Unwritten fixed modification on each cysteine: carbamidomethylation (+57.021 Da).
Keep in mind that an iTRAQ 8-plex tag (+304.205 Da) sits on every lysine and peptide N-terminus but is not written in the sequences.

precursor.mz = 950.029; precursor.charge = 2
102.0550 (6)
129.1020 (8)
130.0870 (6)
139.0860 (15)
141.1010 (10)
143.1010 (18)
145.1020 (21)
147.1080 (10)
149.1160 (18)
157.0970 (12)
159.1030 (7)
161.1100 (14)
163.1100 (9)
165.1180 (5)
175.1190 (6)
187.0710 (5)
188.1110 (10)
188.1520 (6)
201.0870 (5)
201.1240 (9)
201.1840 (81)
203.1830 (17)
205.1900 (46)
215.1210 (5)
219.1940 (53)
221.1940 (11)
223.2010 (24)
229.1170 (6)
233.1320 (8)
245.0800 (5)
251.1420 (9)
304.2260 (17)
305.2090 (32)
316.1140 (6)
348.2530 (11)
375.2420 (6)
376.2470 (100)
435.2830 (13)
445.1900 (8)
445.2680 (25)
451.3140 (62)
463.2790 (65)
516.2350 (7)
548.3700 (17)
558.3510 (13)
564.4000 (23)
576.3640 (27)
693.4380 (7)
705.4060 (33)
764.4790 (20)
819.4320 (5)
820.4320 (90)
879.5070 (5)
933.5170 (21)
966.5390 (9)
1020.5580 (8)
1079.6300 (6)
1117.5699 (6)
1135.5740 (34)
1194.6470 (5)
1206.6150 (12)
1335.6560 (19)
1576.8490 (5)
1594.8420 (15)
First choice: ASIEDLSDAELK [very strong, 99%]
Modified residues: only the fixed ones | Theoretical neutral mass: 1898.0458 Da | Explained intensity: 59% | Cleavages seen: 11 of 11 | Protein: Phosphoglycerate kinase (PGK1, Q9M7P7) | Location: 44-55 | Species: Phaeodactylum tricornutum | Measured neutral mass: 1898.043 Da | Stretches of unproven order: none
Fragment annotation: {"immonium E": 102.0550, "internal DA": 187.0710, "internal AE": 201.0870, "internal SI": 201.1240, "internal DL": 229.1170, "intact tag": 305.2090, "internal DAE": 316.1140, "a1": 348.2530, "b1": 376.2470, "a2": 435.2830, "internal SIED": 445.1900, "b2-H2O": 445.2680, "y1": 451.3140, "b2": 463.2790, "a3": 548.3700, "b3-H2O": 558.3510, "y2": 564.4000, "b3": 576.3640, "y3": 693.4380, "b4": 705.4060, "y4": 764.4790, "b5": 820.4320, "y5": 879.5070, "b6": 933.5170, "y6": 966.5390, "b7": 1020.5580, "y7": 1079.6300, "b8-H2O": 1117.5699, "b8": 1135.5740, "y8": 1194.6470, "b9": 1206.6150, "b10": 1335.6560}

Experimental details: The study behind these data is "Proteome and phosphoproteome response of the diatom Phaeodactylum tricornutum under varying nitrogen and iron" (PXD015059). The sample material stems from Phaeodactylum tricornutum. Experimental condition: material: cells. The peptides result from digestion with trypsin. Recorded on LTQ Orbitrap Velos.